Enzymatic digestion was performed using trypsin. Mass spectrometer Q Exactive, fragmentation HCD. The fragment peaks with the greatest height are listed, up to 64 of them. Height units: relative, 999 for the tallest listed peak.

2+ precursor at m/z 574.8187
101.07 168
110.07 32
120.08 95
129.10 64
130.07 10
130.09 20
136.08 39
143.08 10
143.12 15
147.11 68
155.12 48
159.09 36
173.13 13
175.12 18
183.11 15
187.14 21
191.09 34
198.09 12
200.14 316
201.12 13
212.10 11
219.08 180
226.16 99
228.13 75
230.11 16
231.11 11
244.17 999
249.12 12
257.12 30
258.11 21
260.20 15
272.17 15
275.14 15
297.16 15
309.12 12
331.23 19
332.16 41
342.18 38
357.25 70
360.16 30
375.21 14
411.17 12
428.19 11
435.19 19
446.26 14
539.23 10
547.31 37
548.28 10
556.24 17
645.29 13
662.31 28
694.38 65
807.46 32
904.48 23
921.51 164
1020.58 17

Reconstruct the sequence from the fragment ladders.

Precursor at m/z 574.8187 and 2+, hence neutral mass 1147.623 Da.

y ladder, starting at 19.018 for water plus a proton, read from the C-terminus:
y1 147.11: +128.09 = K
y2 260.20: +113.09 = L/I
y3 331.23: +71.03 = A
y4 446.26: +115.03 = D
y5 547.31: +101.05 = T
y6 694.38: +147.07 = F
y7 807.46: +113.08 = L/I
y8 921.51: +114.05 = N
y9 1020.58: +99.07 = V
From the last y ion up to MH+: 128.05 = A with the terminal +57.02

b fragments, read from the N-terminus, starting with one proton (1.007):
b2 228.13: +227.12 = a gap, perhaps A + R, or L/I + N, or Q + V
b3 342.18: +114.05 = N

[Carbamidomethyl]-AVNLFTDAIK is the matched peptide, and its calculated mass is 1147.624 Da. Caveat: nothing in these steps tells L from I.

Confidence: 0.85
What each peak is:
  101.07 a1+
  120.08 immonium F
  129.10 y1-H2O+
  130.09 y1-NH3+
  147.11 y1+
  200.14 a2+
  228.13 b2+
  260.20 y2+
  331.23 y3+
  342.18 b3+
  375.21 internal NLF
  435.19 internal FTDA
  446.26 y4+
  547.31 y5+
  694.38 y6+
  807.46 y7+
  904.48 y8-NH3+
  921.51 y8+
  1020.58 y9+